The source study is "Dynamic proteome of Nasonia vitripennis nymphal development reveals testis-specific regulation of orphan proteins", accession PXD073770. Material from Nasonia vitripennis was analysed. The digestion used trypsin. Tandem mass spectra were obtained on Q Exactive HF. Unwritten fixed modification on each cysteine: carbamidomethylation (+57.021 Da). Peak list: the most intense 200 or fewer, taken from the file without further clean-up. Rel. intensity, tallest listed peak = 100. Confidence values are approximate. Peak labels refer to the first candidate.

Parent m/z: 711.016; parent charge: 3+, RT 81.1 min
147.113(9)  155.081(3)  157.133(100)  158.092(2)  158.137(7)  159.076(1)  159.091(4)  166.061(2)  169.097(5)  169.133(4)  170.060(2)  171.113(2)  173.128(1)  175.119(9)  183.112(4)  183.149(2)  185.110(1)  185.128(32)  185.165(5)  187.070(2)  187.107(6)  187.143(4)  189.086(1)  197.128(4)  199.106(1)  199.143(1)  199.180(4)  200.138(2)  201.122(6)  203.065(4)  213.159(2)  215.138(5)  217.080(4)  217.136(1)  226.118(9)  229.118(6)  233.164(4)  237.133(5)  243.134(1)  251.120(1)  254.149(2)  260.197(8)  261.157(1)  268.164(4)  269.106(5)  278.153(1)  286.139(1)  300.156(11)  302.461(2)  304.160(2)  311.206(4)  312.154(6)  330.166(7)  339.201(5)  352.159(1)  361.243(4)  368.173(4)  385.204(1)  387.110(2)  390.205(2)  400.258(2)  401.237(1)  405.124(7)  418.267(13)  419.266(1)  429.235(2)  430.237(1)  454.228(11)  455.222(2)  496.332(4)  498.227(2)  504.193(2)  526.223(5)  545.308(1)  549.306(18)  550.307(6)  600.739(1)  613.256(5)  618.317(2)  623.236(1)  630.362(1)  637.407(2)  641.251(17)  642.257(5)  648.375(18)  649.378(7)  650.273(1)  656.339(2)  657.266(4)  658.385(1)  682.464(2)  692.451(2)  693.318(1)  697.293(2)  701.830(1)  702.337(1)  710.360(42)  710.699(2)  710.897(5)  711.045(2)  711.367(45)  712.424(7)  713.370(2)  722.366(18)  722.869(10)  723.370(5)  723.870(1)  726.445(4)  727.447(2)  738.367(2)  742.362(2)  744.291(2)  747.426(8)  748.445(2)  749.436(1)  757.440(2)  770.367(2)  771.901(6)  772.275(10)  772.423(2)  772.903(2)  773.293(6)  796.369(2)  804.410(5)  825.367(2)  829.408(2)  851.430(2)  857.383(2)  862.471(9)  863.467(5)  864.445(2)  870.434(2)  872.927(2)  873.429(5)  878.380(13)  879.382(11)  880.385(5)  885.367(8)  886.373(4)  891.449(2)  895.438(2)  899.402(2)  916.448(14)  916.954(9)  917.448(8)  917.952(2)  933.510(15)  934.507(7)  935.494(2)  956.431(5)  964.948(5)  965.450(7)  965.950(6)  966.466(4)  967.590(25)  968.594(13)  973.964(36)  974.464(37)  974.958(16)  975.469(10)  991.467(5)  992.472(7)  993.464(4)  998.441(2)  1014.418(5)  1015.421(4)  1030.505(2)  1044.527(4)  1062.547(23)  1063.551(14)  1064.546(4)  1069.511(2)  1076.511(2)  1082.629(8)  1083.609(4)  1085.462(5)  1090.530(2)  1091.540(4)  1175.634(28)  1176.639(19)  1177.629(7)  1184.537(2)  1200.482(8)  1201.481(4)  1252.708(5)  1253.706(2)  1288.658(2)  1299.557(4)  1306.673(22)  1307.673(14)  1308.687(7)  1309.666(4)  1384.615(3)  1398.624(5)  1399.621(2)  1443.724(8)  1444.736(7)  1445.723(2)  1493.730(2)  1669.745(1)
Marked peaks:
| m/z | ion |
|---|---|
| 147.113 | y1 |
| 157.133 | a2 |
| 158.137 | a2 iso1 |
| 159.076 | int. GT |
| 185.128 | b2 |
| 187.070 | int. AD |
| 187.143 | int. TL-CO |
| 197.128 | int. TL-H2O |
| 199.143 | int. VV |
| 201.122 | y4-NH3 2+ |
| 203.065 | int. DS |
| 215.138 | int. TL |
| 229.118 | int. LD |
| 237.133 | int. VH |
| 243.134 | int. IE |
| 260.197 | y2 |
| 269.106 | int. HM |
| 286.139 | int. ADV |
| 300.156 | b3 |
| 352.159 | int. DVH |
| 361.243 | y3 |
| 368.173 | int. VHM |
| 400.258 | y4-H2O |
| 401.237 | y4-NH3 |
| 405.124 | int. DSSD |
| 418.267 | y4 |
| 419.266 | y4 iso1 |
| 549.306 | y5 |
| 550.307 | y5 iso1 |
| 630.362 | y6-H2O |
| 648.375 | y6 |
| 649.378 | y6 iso1 |
| 713.370 | y13-H2O 2+ |
| 722.366 | y13 2+ |
| 722.869 | y13 2+ iso1 |
| 723.370 | y13 2+ iso2 |
| 723.870 | y13 2+ iso3 |
| 771.901 | y14 2+ |
| 825.367 | b8 |
| 829.408 | y15 2+ |
| 857.383 | b16 2+ |
| 862.471 | y8 |
| 872.927 | y16 2+ |
| 916.448 | y17 2+ |
| 916.954 | y17 2+ iso1 |
| 917.448 | y17 2+ iso2 |
| 917.952 | y17 2+ iso3 |
| 933.510 | y9 |
| 934.507 | y9 iso1 |
| 964.948 | y18-H2O 2+ |
| 965.450 | y18-NH3 2+ |
| 965.950 | y18-NH3 2+ iso1 |
| 973.964 | y18 2+ |
| 974.464 | y18 2+ iso1 |
| 974.958 | y18 2+ iso2 |
| 1030.505 | y19 2+ |
| 1044.527 | y10-H2O |
| 1062.547 | y10 |
| 1063.551 | y10 iso1 |
| 1064.546 | y10 iso2 |
| 1069.511 | b10 |
| 1175.634 | y11 |
| 1176.639 | y11 iso1 |
| 1288.658 | y12-H2O |
| 1306.673 | y12 |
| 1307.673 | y12 iso1 |
| 1308.687 | y12 iso2 |
| 1384.615 | b13 |
| 1443.724 | y13 |
| 1444.736 | y13 iso1 |
Proposed peptides:
- ALDSSDVHMIEADVVMGTLK	very strong
Modified residues: none | Theoretical neutral mass: 2130.0337 Da | Share of listed intensity explained: 54% | Bond coverage: 19 of 19 | Neutral mass: 2130.026 Da | Order not shown by the fragments: none